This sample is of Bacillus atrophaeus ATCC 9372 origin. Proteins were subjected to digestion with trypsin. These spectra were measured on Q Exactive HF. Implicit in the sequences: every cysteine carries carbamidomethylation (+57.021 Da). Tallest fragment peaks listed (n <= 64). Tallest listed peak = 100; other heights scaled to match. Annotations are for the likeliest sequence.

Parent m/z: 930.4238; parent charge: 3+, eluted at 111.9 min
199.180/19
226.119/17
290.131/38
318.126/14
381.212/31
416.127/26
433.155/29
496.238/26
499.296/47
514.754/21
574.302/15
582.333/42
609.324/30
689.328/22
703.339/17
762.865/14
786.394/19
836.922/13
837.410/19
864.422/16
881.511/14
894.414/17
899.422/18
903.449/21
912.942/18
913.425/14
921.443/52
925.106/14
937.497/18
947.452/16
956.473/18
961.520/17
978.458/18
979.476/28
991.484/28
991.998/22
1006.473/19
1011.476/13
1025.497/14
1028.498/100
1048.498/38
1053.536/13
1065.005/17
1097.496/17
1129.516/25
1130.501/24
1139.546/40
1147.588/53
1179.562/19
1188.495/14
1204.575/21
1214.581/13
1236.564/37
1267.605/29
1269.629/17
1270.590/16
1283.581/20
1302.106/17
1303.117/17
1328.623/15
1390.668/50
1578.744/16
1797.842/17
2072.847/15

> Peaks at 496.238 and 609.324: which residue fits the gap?
A residue mass of 113.084, that of leucine or isoleucine (L/I), matches the observed gap of 113.086.

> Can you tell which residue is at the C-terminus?
K, that is, lysine.

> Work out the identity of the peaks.
381.212,y3
496.238,y4
609.324,y5
937.497,y8
1139.546,y10
1267.605,y11
762.865,y13++
1797.842,y16
899.422,y16++
991.484,y18++
1065.005,y19++
1129.516,y20++
1236.564,y22++
1302.106,y23++
318.126,b2
433.155,b3
947.452,y17-NH3++
1204.575,y22-CH4SO++
290.131,a2

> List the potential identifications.
1) WMDVEM(+15.99)ALASDEKQSDNTIIN(+0.98)SFK (secure)

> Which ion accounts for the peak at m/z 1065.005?
m/z 1065.005 corresponds to y19++, i.e. the last 19 residues (MALASDEKQSDNTIINSFK), charge 2+.

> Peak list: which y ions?
y3, y4, y5, y8, y10, y11, y13, y16, y18, y19, y20, y22 and y23.